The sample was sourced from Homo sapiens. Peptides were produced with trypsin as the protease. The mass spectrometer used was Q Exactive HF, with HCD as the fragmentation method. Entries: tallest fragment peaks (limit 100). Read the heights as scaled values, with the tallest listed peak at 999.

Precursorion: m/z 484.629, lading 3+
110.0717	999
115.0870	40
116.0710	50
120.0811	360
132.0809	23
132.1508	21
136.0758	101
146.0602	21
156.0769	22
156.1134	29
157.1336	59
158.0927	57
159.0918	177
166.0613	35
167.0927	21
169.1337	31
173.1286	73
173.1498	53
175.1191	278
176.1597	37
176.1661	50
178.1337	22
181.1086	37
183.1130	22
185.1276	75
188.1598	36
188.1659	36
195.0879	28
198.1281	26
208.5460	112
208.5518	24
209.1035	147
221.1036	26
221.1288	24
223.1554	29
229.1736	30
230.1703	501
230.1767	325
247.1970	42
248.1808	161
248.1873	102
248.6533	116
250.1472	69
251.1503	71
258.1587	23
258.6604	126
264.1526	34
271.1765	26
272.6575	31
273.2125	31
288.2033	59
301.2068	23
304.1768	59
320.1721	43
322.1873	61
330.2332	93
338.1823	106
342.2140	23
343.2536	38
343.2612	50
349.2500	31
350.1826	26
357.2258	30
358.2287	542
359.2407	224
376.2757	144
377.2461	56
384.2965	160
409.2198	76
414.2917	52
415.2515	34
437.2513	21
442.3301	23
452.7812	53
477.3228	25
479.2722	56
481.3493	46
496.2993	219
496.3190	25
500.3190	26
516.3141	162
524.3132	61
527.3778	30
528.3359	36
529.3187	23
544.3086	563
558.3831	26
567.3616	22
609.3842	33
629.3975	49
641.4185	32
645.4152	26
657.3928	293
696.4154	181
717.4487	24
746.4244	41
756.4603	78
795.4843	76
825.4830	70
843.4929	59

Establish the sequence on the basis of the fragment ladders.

The precursor, m/z 484.629 with charge state 3+, has neutral mass 1450.865 Da.

From the C-terminus, the y series, with water plus one proton (19.018) as its origin:
y1 175.1191: +156.1013 = R
y2 288.2033: +113.0842 = L/I
y3 359.2407: +71.0374 = A
y4 496.2993: +137.0586 = H
y5 609.3842: +113.0849 = L/I
y6 696.4154: +87.0312 = S
y7 795.4843: +99.0689 = V
What remains between the final y ion and the whole peptide (MH+)? 656.39 = residues not identified by this step

In the b series, reading runs from the N-terminus and begins at a proton (1.007):
b1 358.2287: +357.2214 = Q with the terminal +229.16
b2 544.3086: +186.0799 = W
b3 657.3928: +113.0842 = L/I
b4 756.4603: +99.0675 = V
b5 843.4929: +87.0326 = S

Peptide: (tmt)-QWLVSIHAIR | calculated mass: 1450.861 Da. Caveat: nothing in these steps tells L from I.

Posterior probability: 99%
Labelled peaks: y1+ = 175.1191, y2+ = 288.2033, y3+ = 359.2407, y4+ = 496.2993, y4++ = 248.6533, y5+ = 609.3842, y6+ = 696.4154, y7+ = 795.4843, b1+ = 358.2287, b2+ = 544.3086, b3+ = 657.3928, b4+ = 756.4603, b5+ = 843.4929, y1-NH3+ = 158.0927, y2-NH3+ = 271.1765, y3-NH3+ = 342.2140, y4-NH3+ = 479.2722, b5-H2O+ = 825.4830, a1+ = 330.2332, a2+ = 516.3141, a3+ = 629.3975, AI-CO internal = 157.1336, HA-CO internal = 181.1086, AI internal = 185.1276, HA internal = 209.1035, IH-CO internal = 223.1554, IH internal = 251.1503, SIH-H2O internal = 320.1721, IHA internal = 322.1873, SIH internal = 338.1823, SIHA internal = 409.2198, VSIH internal = 437.2513, imm H = 110.0717, imm W = 159.0918, tag ion = 230.1703